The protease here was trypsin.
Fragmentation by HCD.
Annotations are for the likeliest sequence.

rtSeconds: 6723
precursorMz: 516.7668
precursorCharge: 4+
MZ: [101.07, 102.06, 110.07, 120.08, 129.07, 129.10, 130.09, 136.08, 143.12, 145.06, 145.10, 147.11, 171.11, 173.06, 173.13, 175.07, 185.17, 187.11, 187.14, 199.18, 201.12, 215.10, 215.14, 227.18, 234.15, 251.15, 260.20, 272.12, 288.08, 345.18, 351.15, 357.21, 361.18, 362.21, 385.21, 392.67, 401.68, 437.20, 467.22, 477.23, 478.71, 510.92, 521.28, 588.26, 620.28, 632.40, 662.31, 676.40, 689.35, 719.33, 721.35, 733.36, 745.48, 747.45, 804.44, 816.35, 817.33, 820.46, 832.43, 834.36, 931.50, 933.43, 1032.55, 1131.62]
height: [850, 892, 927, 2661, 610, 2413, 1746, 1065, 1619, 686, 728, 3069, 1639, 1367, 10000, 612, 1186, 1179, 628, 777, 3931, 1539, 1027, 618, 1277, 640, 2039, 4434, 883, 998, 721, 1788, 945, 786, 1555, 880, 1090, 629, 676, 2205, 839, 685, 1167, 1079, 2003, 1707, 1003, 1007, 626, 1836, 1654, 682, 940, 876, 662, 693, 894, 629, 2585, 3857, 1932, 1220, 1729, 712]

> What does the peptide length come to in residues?
Peptide length = 20 residues.

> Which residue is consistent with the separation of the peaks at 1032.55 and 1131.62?
Peak-to-peak difference 99.07; matches valine (V), residue mass 99.07.

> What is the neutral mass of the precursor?
Subtract 1.00728 from the m/z and multiply the result by 4: 2063.038 Da.

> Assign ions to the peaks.
immonium Q	101.07
immonium H	110.07
y1-H2O	129.10
y1-NH3	130.09
int. LG-CO	143.12
int. N[+0.9840]G-CO	145.06
y1	147.11
int. LG	171.11
int. N[+0.9840]G	173.06
a2	173.13
int. DV-CO	187.11
b2	201.12
int. DV	215.10
y2	234.15
int. IH	251.15
int. VN[+0.9840]G	272.12
y3-NH3	345.18
y3	362.21
y9++	467.22
y4	477.23
y5-NH3	588.26
y6	662.31
y7	719.33
y8-H2O	816.35
y8-NH3	817.33
y8	834.36
y9	933.43
b10	1032.55
b11	1131.62

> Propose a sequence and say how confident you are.
SLGNVIHPDVVVN[+0.9840]GGQDQSK - firm